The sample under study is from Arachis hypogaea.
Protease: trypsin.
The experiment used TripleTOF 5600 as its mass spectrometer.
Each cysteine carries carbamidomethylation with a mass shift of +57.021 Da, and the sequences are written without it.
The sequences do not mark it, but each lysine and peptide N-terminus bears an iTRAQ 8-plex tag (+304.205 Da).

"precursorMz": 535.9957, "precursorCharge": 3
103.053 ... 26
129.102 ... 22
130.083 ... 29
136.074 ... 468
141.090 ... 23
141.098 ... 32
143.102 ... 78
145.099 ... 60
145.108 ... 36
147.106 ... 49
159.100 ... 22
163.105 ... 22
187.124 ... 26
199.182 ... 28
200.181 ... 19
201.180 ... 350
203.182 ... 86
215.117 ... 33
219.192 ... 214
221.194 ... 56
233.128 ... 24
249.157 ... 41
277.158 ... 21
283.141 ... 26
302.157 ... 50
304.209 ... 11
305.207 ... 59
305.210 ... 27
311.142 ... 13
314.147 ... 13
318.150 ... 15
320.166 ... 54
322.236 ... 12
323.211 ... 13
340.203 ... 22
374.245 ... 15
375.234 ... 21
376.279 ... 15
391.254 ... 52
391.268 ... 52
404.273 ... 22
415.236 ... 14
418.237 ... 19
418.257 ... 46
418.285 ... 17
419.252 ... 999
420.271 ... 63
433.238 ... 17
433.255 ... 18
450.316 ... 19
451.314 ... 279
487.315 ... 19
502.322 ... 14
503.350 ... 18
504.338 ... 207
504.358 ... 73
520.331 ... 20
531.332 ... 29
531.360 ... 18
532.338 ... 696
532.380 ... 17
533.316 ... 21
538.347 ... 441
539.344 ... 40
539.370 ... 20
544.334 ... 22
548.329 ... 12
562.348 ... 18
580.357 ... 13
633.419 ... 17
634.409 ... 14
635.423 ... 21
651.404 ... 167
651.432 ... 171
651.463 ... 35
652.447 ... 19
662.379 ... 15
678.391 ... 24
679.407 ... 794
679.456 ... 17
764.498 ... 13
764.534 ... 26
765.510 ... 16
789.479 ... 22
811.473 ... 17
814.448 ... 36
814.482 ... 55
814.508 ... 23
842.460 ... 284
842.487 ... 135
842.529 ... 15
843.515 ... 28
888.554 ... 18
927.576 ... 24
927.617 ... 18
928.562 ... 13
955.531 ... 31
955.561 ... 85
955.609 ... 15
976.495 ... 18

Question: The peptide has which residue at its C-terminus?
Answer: K, that is, lysine.

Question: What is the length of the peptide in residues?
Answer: It contains 8 residues.

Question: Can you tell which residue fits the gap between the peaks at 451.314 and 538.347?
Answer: Difference 87.033, in line with serine (S) (residue mass 87.032).

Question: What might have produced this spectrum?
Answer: NIFYLISK - very strong

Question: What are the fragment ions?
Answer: 451.314 -> y1 | 538.347 -> y2 | 651.432 -> y3 | 927.576 -> y5 | 419.252 -> b1 | 532.338 -> b2 | 679.407 -> b3 | 842.460 -> b4 | 955.561 -> b5 | 520.331 -> y2-H2O | 633.419 -> y3-H2O | 634.409 -> y3-NH3 | 374.245 -> y4-NH3^2 | 662.379 -> b3-NH3 | 391.254 -> a1 | 504.338 -> a2 | 651.404 -> a3 | 136.074 -> Imm-Y | 305.210 -> cleaved tag

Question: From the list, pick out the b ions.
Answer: b1, b2, b3, b4 and b5.

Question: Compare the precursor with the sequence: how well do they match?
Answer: The mass error is -6.1 ppm, as the calculated m/z is 535.9990.

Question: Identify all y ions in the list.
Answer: y1, y2, y3 and y5.

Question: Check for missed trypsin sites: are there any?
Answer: Zero missed sites.